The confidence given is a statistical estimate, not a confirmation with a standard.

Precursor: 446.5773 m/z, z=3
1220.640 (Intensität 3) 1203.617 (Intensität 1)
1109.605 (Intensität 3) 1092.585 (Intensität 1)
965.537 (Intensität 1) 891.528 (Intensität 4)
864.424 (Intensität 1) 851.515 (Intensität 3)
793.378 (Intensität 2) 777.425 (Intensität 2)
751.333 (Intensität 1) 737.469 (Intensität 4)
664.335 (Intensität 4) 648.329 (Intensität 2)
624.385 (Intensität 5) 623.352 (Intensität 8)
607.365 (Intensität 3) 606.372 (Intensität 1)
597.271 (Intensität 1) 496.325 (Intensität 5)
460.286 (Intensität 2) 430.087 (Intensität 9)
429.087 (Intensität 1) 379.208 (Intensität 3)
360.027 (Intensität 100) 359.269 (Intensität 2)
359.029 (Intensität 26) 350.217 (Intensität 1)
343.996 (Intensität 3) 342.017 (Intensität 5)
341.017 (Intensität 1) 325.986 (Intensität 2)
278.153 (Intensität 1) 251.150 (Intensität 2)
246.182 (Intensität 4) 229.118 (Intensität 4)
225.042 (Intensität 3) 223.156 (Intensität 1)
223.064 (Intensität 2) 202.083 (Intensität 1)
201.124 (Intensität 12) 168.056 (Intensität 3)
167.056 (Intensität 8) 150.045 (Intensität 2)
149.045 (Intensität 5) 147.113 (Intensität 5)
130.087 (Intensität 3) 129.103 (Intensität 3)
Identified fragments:
| m/z | ion |
|---|---|
| 129.103 | y1-18 |
| 130.087 | y1-17 |
| 147.113 | y1 |
| 201.124 | a2 |
| 229.118 | b2 |
| 246.182 | y2 |
| 350.217 | HIV internal |
| 359.269 | y3 |
| 379.208 | LQH internal |
| 496.325 | y4 |
| 607.365 | y5-17 |
| 624.385 | y5 |
| 737.469 | y6 |
| 851.515 | y7 |
| 1092.585 | y10-17 |
| 1109.605 | y10 |
| 1220.640 | y11-18 |
Peptide: VEGSNNLQHIVK (very high, 99%)
Modifications: none | Monoisotopic mass: 1336.7099 Da | Mass error: +0.1 ppm | Observed mass: 1336.710 Da | Stretches of unproven order: V1-E2, G3-N5

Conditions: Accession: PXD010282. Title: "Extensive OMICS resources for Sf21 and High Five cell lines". The study covers Spodoptera frugiperda and Trichoplusia ni. Conditions of this sample: strain: High Five; material: cells; extract: tryptic peptides, high pH reversed-phase prefractionated; method: MaxQuant Andromeda peak list, HCD FTMS. The sample was digested using trypsin. Charge deconvolution was applied to those fragments whose charge was readable.